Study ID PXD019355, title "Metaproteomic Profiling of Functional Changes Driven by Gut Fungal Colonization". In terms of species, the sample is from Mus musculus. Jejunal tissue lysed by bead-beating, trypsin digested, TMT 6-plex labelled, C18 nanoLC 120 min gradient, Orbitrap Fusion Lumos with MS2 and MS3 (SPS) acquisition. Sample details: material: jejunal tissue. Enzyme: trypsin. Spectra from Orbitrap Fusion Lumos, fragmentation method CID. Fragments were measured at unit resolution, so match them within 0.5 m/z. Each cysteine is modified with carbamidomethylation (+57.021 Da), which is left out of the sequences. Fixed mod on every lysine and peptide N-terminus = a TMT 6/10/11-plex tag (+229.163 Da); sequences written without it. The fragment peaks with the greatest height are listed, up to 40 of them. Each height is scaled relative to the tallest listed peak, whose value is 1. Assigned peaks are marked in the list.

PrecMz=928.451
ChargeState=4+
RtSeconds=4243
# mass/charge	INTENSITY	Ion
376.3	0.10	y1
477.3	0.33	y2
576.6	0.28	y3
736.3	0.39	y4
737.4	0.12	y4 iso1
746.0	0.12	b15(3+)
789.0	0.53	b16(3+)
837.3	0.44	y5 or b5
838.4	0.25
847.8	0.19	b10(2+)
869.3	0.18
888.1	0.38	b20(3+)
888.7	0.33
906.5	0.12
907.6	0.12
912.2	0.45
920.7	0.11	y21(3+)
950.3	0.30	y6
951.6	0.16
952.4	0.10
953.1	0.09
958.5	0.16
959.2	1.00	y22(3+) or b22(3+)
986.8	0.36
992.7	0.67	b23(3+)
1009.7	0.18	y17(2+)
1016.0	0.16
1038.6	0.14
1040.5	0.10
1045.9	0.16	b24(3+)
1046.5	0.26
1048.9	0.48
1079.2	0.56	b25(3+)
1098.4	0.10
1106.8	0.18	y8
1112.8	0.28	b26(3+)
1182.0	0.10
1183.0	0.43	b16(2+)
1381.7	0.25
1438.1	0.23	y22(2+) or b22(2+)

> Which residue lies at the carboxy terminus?
That is lysine (K).

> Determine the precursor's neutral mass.
It comes to 3709.775 Da, via (m/z − 1.00728) × 4.

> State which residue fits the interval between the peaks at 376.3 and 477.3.
The observed gap, 101.0, agrees with the residue mass of threonine (T), 101.0.

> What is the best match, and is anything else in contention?
1. GMMCQDHSCKPGQVCEPSGGVLTCVTK 0.99

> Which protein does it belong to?
Mucin-2 (Fcgbp, E9Q9C6), residues 1196 to 1222; the same sequence is also encoded elsewhere (other genes: 1).

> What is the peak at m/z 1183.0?
m/z 1183.0 corresponds to b16(2+), i.e. the first 16 residues (GMMCQDHSCKPGQVCE), charge 2+.

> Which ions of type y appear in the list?
y1, y2, y3, y4, y6, y8, y17 and y21.

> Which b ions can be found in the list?
b10, b15, b16, b20, b23, b24, b25 and b26.